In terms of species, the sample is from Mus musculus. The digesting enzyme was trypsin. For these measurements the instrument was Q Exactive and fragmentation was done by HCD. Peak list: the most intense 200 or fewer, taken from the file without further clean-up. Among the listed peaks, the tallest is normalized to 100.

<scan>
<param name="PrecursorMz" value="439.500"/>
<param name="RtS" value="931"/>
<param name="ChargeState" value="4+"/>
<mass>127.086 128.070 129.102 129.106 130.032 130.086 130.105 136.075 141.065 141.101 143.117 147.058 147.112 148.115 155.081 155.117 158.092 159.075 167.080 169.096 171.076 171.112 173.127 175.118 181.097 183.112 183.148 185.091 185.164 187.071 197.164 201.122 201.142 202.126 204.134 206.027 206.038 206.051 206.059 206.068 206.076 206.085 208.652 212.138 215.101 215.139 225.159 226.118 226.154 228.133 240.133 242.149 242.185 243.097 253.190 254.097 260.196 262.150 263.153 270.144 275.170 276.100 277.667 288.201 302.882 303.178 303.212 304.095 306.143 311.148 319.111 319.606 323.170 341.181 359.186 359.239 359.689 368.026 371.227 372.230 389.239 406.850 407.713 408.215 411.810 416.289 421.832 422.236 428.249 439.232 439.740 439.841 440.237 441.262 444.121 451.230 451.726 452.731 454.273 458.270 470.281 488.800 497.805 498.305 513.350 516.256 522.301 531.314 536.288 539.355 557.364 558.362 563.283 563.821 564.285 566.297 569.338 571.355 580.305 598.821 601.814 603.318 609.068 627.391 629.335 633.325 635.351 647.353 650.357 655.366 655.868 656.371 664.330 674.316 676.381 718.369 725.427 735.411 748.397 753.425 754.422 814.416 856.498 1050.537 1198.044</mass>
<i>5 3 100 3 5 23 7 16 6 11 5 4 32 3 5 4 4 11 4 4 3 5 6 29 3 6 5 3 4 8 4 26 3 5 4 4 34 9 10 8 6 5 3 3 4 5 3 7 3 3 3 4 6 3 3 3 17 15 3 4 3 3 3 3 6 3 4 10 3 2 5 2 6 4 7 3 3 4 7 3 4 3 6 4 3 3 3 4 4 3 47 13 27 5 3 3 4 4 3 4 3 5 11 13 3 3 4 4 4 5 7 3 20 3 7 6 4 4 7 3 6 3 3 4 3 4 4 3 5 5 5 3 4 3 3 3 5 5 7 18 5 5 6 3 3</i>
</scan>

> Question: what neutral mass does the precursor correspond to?
The neutral mass is 1753.971 Da, from (m/z − 1.00728) × 4.

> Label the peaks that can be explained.
147.112 y1 +K
260.196 y2 +I
389.239 y3 +E
563.283 y4 +C[+71.0371]
664.330 y5 +T
242.185 b2 +LK
428.249 b4 +GE
497.805 b9^2+
748.397 b13^2+
129.102 y1-18
130.086 y1-17
371.227 y3-18
598.821 y10-18^2+
655.366 y11-18^2+
225.159 b2-17
141.101 b3-18^2+
488.800 b9-18^2+
454.273 int. LRPS
148.115 y1 13C
372.230 y3-18 13C
498.305 b9^2+ 13C
564.285 y4 13C
655.868 y11-18^2+ 13C
656.371 y11-18^2+ 13C2

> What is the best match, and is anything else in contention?
LKGELLRPSPTC[+71.0371]EIK
Reliability: 0.90
Alternative assignments: none close

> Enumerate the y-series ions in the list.
y1, y2, y3, y4 and y5.

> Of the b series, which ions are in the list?
b2, b4, b9 and b13.